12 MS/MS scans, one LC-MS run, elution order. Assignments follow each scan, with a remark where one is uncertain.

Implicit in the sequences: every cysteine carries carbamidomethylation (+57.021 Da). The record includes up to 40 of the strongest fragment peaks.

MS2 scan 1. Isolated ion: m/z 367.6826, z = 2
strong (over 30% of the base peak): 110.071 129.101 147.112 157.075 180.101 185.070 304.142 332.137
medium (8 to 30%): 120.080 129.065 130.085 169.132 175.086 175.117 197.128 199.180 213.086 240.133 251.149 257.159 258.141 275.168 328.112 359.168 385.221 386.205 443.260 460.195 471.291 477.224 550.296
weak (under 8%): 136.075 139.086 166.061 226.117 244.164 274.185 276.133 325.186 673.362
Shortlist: not identified

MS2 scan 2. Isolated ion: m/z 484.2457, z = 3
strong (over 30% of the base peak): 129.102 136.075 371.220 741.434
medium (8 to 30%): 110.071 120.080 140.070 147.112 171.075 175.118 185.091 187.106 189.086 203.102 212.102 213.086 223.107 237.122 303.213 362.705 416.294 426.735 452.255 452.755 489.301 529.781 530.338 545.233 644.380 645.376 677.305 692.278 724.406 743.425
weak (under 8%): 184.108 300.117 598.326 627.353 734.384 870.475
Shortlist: unknown

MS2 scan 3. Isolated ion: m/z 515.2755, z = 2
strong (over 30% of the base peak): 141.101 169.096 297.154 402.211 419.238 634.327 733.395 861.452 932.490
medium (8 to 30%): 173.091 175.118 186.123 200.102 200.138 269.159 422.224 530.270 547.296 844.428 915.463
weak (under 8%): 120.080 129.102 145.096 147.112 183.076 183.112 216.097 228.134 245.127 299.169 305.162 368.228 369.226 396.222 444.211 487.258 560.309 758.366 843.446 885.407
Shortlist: no confident match

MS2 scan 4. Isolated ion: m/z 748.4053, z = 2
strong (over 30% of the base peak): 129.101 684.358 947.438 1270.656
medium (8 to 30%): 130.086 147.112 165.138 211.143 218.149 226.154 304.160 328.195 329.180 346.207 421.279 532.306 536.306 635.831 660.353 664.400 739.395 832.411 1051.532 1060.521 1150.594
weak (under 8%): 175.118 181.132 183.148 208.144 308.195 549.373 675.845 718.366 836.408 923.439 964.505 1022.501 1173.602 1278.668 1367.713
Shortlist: unassigned

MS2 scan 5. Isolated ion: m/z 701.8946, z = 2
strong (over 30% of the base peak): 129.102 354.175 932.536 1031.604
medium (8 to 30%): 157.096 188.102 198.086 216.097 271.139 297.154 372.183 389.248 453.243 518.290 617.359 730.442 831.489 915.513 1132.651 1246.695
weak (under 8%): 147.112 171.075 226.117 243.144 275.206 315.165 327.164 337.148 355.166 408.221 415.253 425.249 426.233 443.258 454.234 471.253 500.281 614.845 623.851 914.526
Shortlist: unknown

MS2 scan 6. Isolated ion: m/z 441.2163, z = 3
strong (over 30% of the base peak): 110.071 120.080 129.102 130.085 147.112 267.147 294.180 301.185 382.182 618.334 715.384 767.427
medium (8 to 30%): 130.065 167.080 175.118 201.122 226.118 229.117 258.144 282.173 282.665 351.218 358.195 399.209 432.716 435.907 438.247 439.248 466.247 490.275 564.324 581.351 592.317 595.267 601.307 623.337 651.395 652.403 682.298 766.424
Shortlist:
1. LKDWPSGEDFK - 85%
Mass error: -6.0 ppm; Backbone bonds with an ion: 4 of 10; Protein: Probable JmjC domain-containing histone demethylation protein 2C (JMJD1C, Q15652); Taxon: Homo sapiens
Peak annotations: {"y1": 147.112, "y1-H2O": 129.102, "imm(F)": 120.080, "y2": 294.180, "y1-NH3": 130.085, "y6": 682.298, "y5": 595.267}

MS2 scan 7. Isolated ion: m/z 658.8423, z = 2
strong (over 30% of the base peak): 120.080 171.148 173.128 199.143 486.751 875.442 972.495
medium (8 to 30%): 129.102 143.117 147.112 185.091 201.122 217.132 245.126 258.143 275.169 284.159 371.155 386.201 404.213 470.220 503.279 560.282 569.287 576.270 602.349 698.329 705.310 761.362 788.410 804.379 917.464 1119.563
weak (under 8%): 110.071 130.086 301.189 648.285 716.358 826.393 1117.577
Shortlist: no confident match

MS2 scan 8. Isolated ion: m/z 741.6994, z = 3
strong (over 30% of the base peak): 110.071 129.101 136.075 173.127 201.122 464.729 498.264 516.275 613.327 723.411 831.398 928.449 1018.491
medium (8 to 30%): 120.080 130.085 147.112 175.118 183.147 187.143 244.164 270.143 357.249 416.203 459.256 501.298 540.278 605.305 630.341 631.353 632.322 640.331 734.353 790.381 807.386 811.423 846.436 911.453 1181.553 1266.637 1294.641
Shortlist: not identified

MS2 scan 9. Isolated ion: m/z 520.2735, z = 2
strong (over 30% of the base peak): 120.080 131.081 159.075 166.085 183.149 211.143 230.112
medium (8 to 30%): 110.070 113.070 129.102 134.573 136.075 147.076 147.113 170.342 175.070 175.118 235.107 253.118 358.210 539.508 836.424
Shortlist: unknown

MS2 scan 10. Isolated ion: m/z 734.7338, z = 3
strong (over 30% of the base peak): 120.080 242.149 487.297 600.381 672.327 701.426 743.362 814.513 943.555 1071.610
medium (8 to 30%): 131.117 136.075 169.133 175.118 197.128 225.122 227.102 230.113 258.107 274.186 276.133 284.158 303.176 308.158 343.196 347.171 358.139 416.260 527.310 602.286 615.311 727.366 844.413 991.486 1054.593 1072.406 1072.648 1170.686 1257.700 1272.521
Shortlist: no reliable match

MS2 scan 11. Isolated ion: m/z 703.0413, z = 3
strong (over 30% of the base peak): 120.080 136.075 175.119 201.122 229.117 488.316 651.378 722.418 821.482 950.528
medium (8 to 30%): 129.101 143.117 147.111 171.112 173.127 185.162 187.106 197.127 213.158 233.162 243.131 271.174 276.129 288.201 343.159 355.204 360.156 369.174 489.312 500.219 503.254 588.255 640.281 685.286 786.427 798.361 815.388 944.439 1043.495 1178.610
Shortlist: unassigned

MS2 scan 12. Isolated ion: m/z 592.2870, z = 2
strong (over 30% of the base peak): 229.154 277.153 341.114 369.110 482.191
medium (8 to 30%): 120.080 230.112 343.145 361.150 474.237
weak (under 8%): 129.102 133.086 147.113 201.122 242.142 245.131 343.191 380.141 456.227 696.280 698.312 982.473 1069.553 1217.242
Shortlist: unidentified

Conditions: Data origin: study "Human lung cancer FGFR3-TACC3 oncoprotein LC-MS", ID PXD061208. The sample under study is from Homo sapiens. Recorded for this sample: strain: A549; material: cell lysate immunoprecipitate; extract: anti-FLAG immunoprecipitation. Cleaved with trypsin. Precursors were fragmented using HCD; instrument: Orbitrap Exploris 480.